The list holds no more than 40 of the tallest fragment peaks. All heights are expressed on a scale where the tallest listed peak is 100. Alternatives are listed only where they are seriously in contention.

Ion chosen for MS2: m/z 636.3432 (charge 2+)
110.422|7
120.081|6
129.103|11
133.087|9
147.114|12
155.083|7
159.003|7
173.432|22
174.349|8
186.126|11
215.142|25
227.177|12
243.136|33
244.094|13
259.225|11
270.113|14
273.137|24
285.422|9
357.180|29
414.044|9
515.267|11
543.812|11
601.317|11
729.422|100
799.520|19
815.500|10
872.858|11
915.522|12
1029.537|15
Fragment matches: y7 at 729.42, b2 at 243.14, b3 at 357.18, a2 at 215.14, y9 at 1029.54, internal-PGD at 270.11, internal-EN at 244.09, y1 at 147.11, y1-H2O at 129.10, internal-PG at 155.08
First choice: IENWPGDTIVK
Match probability: 90%
Formula: C58H90N14O18 | Theoretical neutral mass: 1270.6558 Da | Matched intensity: 54% | Precursor neutral mass: 1270.672 Da

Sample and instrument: Proteins were digested with trypsin. Acquisition: HCD on Orbitrap Fusion.